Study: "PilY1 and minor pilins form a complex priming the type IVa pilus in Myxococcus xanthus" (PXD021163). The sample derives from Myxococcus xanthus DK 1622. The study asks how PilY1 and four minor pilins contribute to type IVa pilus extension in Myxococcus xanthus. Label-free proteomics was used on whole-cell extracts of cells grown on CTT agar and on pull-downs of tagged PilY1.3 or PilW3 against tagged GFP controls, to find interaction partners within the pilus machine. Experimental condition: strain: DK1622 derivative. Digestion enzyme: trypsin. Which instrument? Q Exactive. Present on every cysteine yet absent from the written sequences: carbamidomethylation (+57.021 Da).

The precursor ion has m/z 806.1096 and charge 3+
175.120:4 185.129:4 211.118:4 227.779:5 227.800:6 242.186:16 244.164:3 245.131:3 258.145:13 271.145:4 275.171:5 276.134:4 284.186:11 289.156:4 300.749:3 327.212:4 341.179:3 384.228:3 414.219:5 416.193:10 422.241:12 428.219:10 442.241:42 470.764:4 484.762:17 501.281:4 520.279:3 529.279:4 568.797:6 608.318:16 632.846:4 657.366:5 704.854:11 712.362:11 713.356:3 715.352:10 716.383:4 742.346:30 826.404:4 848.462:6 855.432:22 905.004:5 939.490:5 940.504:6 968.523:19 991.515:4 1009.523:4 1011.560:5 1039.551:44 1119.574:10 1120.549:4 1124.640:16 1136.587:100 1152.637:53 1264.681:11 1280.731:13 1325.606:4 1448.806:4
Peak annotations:
internal LA	185.13
b2-NH3	211.12
internal LK	242.19
y2-NH3	258.15
y2	275.17
internal FQ	276.13
b3	327.21
internal PGFN	416.19
y3	422.24
b8^2+	428.22
b4	442.24
b9^2+	484.76
b10^2+	520.28
internal PGFNI	529.28
y9^2+	568.80
y4	608.32
y10^2+	632.85
internal PGFNIW	715.35
b7	742.35
b16^2+	848.46
b8	855.43
b17^2+	905.00
b9	968.52
a10	1011.56
b10	1039.55
a11	1124.64
y9	1136.59
b11	1152.64
y10	1264.68
b12	1280.73
y12	1448.81
Putative peptide: ARVDGQDLLALKPGFNIWFQK
Chance of being right: 99%
Molecular formula: C113H174N30O29
Calculated monoisotopic mass: 2415.3063 Da
Precursor error: +0.3 ppm
Intensity explained: 79%
Bond coverage: 12 of 20
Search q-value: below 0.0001
Protein match: Porin (MXAN_5855, Q1D031)
Protein's organism: Myxococcus xanthus
Order not fixed by the main ion series: A1-V3, G5-D7, P13-N16, Q20-K21